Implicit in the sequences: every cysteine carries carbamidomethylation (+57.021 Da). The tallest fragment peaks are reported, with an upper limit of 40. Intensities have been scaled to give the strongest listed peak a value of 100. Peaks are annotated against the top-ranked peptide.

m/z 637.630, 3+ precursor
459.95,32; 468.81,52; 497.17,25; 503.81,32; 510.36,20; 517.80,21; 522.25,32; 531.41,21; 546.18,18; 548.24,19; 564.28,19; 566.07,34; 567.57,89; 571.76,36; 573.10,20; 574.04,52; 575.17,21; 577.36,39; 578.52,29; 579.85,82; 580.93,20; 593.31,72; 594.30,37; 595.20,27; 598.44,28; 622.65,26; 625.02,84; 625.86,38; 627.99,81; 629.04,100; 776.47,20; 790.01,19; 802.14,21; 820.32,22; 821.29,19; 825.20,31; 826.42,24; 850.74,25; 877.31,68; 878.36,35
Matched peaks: none made
Leading candidate: no reliable match

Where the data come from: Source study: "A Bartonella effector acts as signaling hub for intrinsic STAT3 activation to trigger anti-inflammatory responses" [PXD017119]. Origin (species): Mus musculus. Experimental condition: strain: JAWS II; extract: TiO2 phosphopeptide enrichment. Analysis was carried out on LTQ Orbitrap Elite. Low-resolution MS/MS; allow 0.5 m/z on fragment masses.